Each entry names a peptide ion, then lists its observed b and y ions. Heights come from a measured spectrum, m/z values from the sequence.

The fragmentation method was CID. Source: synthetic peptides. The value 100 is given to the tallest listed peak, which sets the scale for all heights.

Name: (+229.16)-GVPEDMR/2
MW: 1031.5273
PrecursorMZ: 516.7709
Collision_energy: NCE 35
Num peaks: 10
175.119 7 y1
287.192 2 b1
306.159 96 y2
386.260 11 b2
421.186 6 y3
483.313 1 b3
612.355 7 b4
647.282 3 y5
727.382 100 b5
858.423 4 b6

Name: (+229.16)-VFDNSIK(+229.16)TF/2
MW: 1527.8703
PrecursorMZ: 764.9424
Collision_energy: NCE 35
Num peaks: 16
329.239 22 b1
469.779 1 y6(2+)
476.307 11 b2
591.334 100 b3
600.827 13 y8(2+)
624.392 22 y3
631.879 47 b7(2+)
682.403 55 b8(2+)
705.377 11 b4
737.476 14 y4
792.409 10 b5
824.508 11 y5
905.493 14 b6
938.551 92 y6
1053.578 16 y7
1200.646 41 y8

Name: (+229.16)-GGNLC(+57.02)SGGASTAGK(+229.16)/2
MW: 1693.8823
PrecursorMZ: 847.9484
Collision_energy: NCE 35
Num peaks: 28
344.213 25 b2
376.276 75 y1
410.740 12 y7(2+)
433.297 62 y2
439.251 12 y8(2+)
458.256 25 b3
504.334 50 y3
562.782 25 y10(2+)
571.340 50 b4
605.382 62 y4
619.324 12 y11(2+)
692.414 88 y5
704.856 62 y13(2+)
731.371 38 b5
763.451 38 y6
818.403 62 b6
820.473 100 y7
875.424 25 b7
877.494 75 y8
932.446 12 b8
964.526 75 y9
1003.483 50 b9
1090.515 25 b10
1124.557 88 y10
1191.562 50 b11
1237.641 12 y11
1262.600 62 b12
1319.621 88 b13

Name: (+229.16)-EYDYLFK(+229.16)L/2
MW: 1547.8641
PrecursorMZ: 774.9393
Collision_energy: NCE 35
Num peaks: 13
359.213 14 b1
489.360 12 y2
522.276 8 b2
636.428 18 y3
637.303 100 b3
709.392 62 b7(2+)
749.512 11 y4
800.366 13 b4
912.576 72 y5
913.450 61 b5
1027.603 10 y6
1060.519 11 b6
1190.666 14 y7

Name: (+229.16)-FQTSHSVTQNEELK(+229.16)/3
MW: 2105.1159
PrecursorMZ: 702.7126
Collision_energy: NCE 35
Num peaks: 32
374.226 1 y4(2+)
376.276 73 y1
377.239 12 b1
415.722 22 b5(2+)
459.238 70 b6(2+)
489.360 67 y2
495.277 20 y6(2+)
505.297 5 b2
508.772 29 b7(2+)
545.801 12 y7(2+)
559.296 20 b8(2+)
606.345 5 b3
618.402 67 y3
623.325 67 b9(2+)
638.851 3 y9(2+)
680.346 25 b10(2+)
693.377 29 b4
744.868 100 b11(2+)
747.445 48 y4
801.420 15 y12(2+)
809.389 93 b12(2+)
830.436 34 b5
861.488 68 y5
865.931 52 b13(2+)
917.468 11 b6
989.547 23 y6
1016.536 17 b7
1090.594 51 y7
1117.584 8 b8
1189.663 9 y8
1245.642 3 b9
1276.695 5 y9